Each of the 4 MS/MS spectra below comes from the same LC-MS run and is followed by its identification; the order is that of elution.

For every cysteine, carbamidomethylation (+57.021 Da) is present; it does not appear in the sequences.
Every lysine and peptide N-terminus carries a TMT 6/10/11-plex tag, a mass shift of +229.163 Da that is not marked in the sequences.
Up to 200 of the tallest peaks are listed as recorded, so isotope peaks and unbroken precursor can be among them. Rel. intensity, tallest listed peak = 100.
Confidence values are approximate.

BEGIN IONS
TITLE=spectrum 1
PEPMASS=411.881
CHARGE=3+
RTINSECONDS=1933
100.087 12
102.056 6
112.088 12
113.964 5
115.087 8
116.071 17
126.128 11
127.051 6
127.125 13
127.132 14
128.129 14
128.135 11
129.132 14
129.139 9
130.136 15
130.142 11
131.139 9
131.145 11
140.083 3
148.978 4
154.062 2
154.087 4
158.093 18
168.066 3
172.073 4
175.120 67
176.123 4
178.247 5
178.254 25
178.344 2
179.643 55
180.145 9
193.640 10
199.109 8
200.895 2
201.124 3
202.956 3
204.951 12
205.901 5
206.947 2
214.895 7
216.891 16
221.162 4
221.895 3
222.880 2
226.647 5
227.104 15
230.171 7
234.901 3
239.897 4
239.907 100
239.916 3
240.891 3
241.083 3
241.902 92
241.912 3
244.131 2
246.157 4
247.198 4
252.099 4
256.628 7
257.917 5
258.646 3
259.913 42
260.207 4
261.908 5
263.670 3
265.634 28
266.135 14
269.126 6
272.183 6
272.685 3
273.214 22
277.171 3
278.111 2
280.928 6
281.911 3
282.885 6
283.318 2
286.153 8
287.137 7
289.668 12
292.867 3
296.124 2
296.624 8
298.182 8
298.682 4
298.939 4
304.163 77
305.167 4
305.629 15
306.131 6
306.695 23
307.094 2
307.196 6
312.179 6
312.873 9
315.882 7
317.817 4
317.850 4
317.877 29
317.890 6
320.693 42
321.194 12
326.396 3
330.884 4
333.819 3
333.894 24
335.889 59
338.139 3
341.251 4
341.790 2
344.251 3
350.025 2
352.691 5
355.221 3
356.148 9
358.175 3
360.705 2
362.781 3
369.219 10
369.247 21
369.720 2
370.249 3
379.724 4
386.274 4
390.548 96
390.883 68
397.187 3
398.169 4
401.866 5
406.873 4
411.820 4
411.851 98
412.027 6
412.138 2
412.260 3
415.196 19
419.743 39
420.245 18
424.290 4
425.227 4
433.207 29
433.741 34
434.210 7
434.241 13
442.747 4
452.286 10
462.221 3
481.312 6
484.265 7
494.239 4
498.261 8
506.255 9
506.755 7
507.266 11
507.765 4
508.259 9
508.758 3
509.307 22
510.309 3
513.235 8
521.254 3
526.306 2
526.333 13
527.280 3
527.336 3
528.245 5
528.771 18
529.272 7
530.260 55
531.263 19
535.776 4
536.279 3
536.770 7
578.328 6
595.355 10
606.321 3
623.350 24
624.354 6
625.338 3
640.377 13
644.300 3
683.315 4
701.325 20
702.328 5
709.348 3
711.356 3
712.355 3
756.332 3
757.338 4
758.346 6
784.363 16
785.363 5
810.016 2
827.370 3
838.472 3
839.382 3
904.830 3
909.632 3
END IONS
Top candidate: RM[Oxidation]GNPEER - firm, 99%
Matched intensity: 36%
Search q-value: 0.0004
Protein match: tetrahydrofolate synthase (Dhaf_4360, B8FVG3)
Protein's organism: Desulfitobacterium hafniense
Residues whose order the peaks leave open: none
Identified fragments: 102.056 imm(E), 112.088 imm(R-NH3), 126.128 reporter, 127.125 reporter, 127.132 reporter, 128.129 reporter, 128.135 reporter, 129.132 reporter, 129.139 reporter, 130.136 reporter, 130.142 reporter, 131.139 reporter, 131.145 reporter, 158.093 y1-NH3, 175.120 y1, 176.123 y1 13C, 193.640 b1++, 230.171 intact tag, 256.628 y4-H2O++, 258.646 b2-NH3++, 265.634 y4++, 266.135 y4++ 13C, 269.126 internal-GNP, 286.153 y2-H2O, 287.137 y2-NH3, 304.163 y2, 305.167 y2 13C, 338.139 internal-PEE-H2O, 352.691 b4++, 356.148 internal-PEE, 386.274 b1, 390.548 p-CH4SO+++, 390.883 p-CH4SO+++ 13C, 398.169 internal-GNPE, 415.196 y3-H2O, 433.207 y3, 434.210 y3 13C, 513.235 y4-NH3, 521.254 b7-H2O++, 526.333 b3-CH4SO, 527.336 b3-CH4SO 13C, 530.260 y4, 531.263 y4 13C, 640.377 b4-CH4SO, 644.300 y5, 683.315 y6-H2O, 701.325 y6, 702.328 y6 13C, 784.363 y7-CH4SO, 785.363 y7-CH4SO 13C

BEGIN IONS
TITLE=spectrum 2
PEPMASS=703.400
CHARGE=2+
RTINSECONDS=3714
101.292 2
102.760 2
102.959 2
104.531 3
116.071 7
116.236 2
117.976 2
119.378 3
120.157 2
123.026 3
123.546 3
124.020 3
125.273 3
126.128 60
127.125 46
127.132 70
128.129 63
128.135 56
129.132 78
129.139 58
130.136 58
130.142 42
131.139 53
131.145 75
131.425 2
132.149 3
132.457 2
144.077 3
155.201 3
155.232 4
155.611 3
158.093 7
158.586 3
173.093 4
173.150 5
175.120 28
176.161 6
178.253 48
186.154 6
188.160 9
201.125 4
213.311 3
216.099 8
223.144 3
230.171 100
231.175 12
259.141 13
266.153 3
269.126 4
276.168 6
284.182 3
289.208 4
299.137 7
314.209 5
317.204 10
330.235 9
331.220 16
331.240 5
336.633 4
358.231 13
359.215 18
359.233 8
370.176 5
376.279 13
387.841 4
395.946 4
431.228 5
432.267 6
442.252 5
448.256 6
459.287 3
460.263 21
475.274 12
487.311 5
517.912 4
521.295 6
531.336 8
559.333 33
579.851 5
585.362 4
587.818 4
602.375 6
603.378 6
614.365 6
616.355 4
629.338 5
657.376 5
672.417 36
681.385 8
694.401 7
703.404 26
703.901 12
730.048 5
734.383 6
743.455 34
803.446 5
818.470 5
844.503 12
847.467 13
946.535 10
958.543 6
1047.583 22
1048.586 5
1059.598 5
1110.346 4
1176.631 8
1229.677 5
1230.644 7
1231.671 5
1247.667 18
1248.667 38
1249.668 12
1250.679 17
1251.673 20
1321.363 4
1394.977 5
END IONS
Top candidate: ETVLATNTATR - firm, 99%
Matched intensity: 70%
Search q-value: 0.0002
Protein match: Putative cell wall binding repeat 2-containing protein (Dhaf_1321, B8G259)
Protein's organism: Desulfitobacterium hafniense
Residues whose order the peaks leave open: none
Identified fragments: 126.128 reporter, 127.125 reporter, 127.132 reporter, 128.129 reporter, 128.135 reporter, 129.132 reporter, 129.139 reporter, 130.136 reporter, 130.142 reporter, 131.139 reporter, 131.145 reporter, 132.149 reporter 13C, 158.093 y1-NH3, 175.120 y1, 230.171 intact tag, 231.175 intact tag 13C, 259.141 y2-NH3, 276.168 y2, 314.209 internal-TVL, 331.220 a1, 359.215 b1, 431.228 y4-NH3, 432.267 a2, 442.252 b2-H2O, 448.256 y4, 460.263 b2, 531.336 a3, 559.333 b3, 672.417 b4, 694.401 p-H2O++, 703.404 p++, 703.901 p++ 13C, 734.383 y7, 743.455 b5, 844.503 b6, 847.467 y8, 946.535 y9, 958.543 b7, 1047.583 y10, 1048.586 y10 13C, 1059.598 b8, 1231.671 b10

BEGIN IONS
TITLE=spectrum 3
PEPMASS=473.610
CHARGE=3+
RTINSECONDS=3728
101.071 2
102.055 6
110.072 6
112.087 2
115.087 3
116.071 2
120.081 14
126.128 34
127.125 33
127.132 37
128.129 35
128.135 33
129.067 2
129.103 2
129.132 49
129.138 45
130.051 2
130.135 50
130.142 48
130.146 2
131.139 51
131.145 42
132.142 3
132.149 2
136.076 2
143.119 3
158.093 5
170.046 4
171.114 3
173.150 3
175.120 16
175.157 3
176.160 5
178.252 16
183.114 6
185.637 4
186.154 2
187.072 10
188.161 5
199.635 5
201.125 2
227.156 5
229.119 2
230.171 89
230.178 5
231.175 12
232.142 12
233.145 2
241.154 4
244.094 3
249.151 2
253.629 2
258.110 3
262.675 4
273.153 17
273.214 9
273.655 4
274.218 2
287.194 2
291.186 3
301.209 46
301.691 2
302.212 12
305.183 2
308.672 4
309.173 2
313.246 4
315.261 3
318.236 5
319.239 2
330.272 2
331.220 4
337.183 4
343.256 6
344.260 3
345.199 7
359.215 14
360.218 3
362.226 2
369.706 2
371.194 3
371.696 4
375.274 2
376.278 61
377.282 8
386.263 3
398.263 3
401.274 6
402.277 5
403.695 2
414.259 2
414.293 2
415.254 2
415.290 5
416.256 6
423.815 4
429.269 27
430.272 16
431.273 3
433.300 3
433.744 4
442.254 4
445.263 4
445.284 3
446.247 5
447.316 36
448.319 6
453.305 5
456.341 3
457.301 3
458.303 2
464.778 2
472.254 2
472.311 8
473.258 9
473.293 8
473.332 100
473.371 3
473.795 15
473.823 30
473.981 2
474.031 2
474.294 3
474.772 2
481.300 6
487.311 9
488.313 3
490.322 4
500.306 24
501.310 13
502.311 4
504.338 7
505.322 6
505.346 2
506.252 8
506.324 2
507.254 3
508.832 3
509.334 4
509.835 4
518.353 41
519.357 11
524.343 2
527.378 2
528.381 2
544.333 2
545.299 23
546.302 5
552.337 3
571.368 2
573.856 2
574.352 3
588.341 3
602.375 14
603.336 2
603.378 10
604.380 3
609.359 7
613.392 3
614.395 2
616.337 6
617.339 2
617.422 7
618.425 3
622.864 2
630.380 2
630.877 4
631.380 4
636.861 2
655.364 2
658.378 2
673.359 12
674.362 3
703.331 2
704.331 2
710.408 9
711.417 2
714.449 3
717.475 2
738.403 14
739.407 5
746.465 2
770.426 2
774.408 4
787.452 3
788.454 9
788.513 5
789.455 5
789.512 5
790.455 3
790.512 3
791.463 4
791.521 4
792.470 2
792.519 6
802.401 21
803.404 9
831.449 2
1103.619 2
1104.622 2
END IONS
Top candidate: APM[Oxidation]AGEVAAK - firm, 99%
Matched intensity: 54%
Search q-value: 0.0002
Protein match: Secretion protein HlyD family protein (Dhaf_2016, B8FRD8)
Protein's organism: Desulfitobacterium hafniense
Residues whose order the peaks leave open: none
Identified fragments: 102.055 imm(E), 126.128 reporter, 127.125 reporter, 127.132 reporter, 128.129 reporter, 128.135 reporter, 129.132 reporter, 129.138 reporter, 130.135 reporter, 130.142 reporter, 130.146 reporter, 131.139 reporter, 131.145 reporter, 132.142 reporter 13C, 132.149 reporter 13C, 230.171 intact tag, 231.175 intact tag 13C, 258.110 internal-AGE, 273.214 a1, 274.218 a1 13C, 301.209 b1, 302.212 b1 13C, 371.194 internal-EVAA, 376.278 y1, 377.282 y1 13C, 398.263 b2, 447.316 y2, 448.319 y2 13C, 481.300 b3-CH4SO, 518.353 y3, 519.357 y3 13C, 545.299 b3, 546.302 b3 13C, 552.337 b4-CH4SO, 588.341 a4, 609.359 b5-CH4SO, 616.337 b4, 617.339 b4 13C, 617.422 y4, 618.425 y4 13C, 673.359 b5, 674.362 b5 13C, 738.403 b6-CH4SO, 739.407 b6-CH4SO 13C, 746.465 y5, 774.408 a6, 802.401 b6, 803.404 b6 13C

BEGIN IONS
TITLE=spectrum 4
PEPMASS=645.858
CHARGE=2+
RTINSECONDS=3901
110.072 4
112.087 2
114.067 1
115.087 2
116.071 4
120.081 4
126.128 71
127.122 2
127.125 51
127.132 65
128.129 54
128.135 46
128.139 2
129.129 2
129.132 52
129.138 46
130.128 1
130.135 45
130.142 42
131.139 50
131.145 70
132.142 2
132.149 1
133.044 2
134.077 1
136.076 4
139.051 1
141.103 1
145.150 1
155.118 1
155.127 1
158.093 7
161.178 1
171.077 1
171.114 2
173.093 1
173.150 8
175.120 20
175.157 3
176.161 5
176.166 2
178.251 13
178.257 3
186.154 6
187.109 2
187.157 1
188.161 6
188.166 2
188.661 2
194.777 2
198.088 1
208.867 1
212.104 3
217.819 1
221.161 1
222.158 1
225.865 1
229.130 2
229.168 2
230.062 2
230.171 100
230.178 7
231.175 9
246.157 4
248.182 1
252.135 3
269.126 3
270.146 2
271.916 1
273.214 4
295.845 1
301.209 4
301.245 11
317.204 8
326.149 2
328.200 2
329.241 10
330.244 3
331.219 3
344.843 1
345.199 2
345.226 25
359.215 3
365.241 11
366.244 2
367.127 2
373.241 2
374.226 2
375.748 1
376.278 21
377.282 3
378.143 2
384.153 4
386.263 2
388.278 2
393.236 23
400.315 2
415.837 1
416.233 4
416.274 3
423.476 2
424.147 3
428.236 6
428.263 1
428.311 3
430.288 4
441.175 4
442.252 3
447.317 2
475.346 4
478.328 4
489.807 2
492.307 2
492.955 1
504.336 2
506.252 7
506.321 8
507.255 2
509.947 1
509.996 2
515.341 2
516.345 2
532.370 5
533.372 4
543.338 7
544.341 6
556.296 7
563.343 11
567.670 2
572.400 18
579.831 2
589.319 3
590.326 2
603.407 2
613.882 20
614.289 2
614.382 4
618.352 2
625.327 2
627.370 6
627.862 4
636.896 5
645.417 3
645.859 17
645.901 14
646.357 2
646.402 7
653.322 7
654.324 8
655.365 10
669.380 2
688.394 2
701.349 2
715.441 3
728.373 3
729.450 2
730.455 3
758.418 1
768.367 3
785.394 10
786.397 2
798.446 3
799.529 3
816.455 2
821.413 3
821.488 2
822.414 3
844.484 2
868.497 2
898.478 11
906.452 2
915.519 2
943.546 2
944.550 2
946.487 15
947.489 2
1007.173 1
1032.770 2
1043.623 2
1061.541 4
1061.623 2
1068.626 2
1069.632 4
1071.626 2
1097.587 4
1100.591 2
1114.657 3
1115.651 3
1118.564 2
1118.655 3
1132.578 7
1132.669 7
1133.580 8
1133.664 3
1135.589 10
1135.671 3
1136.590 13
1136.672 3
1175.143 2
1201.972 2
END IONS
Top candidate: YIGPNGDVAR - firm, 99%
Matched intensity: 62%
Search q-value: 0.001
Protein match: Fumarate reductase/succinate dehydrogenase flavoprotein domain protein (Dhaf_0232, B8G0N1)
Protein's organism: Desulfitobacterium hafniense
Residues whose order the peaks leave open: P4-D7
Identified fragments: 112.087 imm(R-NH3), 126.128 reporter, 127.122 reporter, 127.125 reporter, 127.132 reporter, 128.129 reporter, 128.135 reporter, 128.139 reporter, 129.129 reporter, 129.132 reporter, 129.138 reporter, 130.128 reporter, 130.135 reporter, 130.142 reporter, 131.139 reporter, 131.145 reporter, 132.142 reporter 13C, 132.149 reporter 13C, 136.076 imm(Y), 158.093 y1-NH3, 175.120 y1, 229.130 y2-NH3, 230.171 intact tag, 231.175 intact tag 13C, 246.157 y2, 269.126 internal-GPN, 326.149 internal-GPNG, 328.200 y3-NH3, 345.226 y3, 365.241 a1, 366.244 a1 13C, 384.153 internal-PNGD, 393.236 b1, 478.328 a2, 506.321 b2, 563.343 b3, 614.289 y6-NH3, 645.859 p++, 646.357 p++ 13C, 728.373 y7, 768.367 y8-NH3, 785.394 y8, 786.397 y8 13C, 898.478 y9, 946.487 b7, 947.489 b7 13C

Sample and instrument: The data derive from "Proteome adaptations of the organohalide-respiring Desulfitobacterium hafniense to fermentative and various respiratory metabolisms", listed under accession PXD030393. The sample analysed here came from Desulfitobacterium hafniense DCB-2. Sample conditions: strain: DCB-2; material: cells; extract: OFF-Gel peptide fraction; fraction: 07. The proteins underwent trypsin digestion. Spectra were acquired by HCD fragmentation; the instrument was Orbitrap Fusion Lumos.